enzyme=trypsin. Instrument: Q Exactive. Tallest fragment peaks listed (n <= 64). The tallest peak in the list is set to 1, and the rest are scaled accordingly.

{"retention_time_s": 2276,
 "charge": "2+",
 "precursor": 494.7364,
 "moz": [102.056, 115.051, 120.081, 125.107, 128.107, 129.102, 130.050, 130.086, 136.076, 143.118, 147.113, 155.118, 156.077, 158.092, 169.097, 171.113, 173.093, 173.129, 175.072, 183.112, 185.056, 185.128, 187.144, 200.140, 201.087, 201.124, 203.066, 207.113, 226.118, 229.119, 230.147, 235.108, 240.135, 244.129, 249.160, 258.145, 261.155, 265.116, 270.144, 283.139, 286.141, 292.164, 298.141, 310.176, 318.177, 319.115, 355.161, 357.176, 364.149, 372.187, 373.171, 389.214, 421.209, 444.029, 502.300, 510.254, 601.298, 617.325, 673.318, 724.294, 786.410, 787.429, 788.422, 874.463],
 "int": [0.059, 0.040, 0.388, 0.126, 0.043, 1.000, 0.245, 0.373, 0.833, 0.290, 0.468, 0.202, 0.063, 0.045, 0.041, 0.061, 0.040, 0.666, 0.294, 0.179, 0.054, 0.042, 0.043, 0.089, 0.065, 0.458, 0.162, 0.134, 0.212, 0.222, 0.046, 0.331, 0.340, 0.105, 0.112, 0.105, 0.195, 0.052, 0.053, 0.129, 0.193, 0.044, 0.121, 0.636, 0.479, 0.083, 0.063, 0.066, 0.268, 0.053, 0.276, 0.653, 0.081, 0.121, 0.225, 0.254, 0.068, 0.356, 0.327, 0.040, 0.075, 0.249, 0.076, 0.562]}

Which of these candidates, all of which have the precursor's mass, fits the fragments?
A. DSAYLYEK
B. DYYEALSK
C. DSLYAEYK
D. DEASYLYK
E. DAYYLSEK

Select C (DSLYAEYK).

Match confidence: 99%
Peak labels: 102.056 [imm(E)], 129.102 [y1-H2O], 130.086 [y1-NH3], 136.076 [imm(Y)], 147.113 [y1], 175.072 [a2], 185.056 [b2-H2O], 203.066 [b2], 292.164 [y2-H2O], 298.141 [b3-H2O], 310.176 [y2], 364.149 [internal YAE], 421.209 [y3-H2O], 510.254 [y4], 673.318 [y5], 786.410 [y6]
Probably mixed in: LSGIDIAGNK/2 at m/z 494.28, with 201.124 [b2], 258.145 [b3], 261.155 [y2], 318.177 [y3], 389.214 [y4], 502.300 [y5], 617.325 [y6], 787.429 [y8], 874.463 [y9]